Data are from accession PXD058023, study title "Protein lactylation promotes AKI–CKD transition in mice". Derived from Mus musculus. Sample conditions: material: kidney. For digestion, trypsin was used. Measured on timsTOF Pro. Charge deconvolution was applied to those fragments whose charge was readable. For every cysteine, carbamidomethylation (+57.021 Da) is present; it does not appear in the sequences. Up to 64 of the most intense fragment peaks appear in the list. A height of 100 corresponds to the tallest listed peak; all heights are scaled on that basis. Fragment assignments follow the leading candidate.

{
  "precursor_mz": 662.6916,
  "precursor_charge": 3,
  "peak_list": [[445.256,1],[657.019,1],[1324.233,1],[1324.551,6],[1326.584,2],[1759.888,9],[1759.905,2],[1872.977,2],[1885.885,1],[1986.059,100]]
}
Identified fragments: 445.256 [y(7) 2+] | 1759.888 [y(14)] | 1872.977 [y(15) +L] | 657.019 [precursor-NH3 3+] | 1986.059 [precursor]
Possible peptides:
  ILSQWKPEDSK(hib)DPTKK (0.15)
  ILSQWKPEDSKDPTK(hib)K (0.15)
  something unlisted (0.70)
Neutral mass: 1985.053 Da